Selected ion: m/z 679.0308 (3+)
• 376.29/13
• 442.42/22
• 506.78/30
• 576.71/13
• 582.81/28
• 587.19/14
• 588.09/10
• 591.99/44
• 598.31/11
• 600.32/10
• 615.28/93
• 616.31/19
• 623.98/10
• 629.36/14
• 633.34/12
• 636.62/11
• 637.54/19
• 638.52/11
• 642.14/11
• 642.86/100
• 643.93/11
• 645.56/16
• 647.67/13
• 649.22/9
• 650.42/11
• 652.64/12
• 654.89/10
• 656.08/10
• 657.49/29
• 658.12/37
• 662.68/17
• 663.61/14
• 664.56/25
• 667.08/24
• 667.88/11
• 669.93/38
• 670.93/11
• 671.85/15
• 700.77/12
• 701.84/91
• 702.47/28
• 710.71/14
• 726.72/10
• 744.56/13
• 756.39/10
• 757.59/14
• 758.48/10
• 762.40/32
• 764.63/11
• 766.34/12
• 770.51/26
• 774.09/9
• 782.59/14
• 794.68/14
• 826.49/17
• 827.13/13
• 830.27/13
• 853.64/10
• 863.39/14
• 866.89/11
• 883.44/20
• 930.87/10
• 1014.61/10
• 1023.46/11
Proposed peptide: (+229.16)-SIAVGLLEC(+57.02)TFPNTGAR [confident]
Theoretical neutral mass: 2034.0771 Da | Precursor error: -3.2 ppm | Share of listed intensity explained: 33% | Bonds covered: 8 of 16 | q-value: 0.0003 | Protein match: Protein transport protein SEC23 (Sec23a, F7F6X6) | Protein positions: 269-285 | Observed mass: 2034.071 Da | Order not fixed by the main ion series: S1-V4, P12-R17
Assigned peaks: [(615.28, "y6"), (762.40, "y7"), (863.39, "y8"), (1023.46, "y9"), (576.71, "y10^2"), (633.34, "y11^2"), (600.32, "b4"), (657.49, "b5"), (770.51, "b6"), (506.78, "b8^2"), (637.54, "b10^2"), (598.31, "y6-NH3"), (701.84, "b11-H2O^2"), (616.31, "y6 isotope")]

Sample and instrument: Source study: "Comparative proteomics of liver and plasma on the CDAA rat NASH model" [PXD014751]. Sample organism: Rattus norvegicus. Experimental condition: strain: Han Wistar (RjHan:WI); time: 12 weeks on diet; diet: CDAA and CSAA animals mixed in one TMT plex. Digestion was done with trypsin. MS2 spectra: CID, acquired on Orbitrap Fusion Lumos. Fragments were measured at unit resolution, so match them within 0.5 m/z.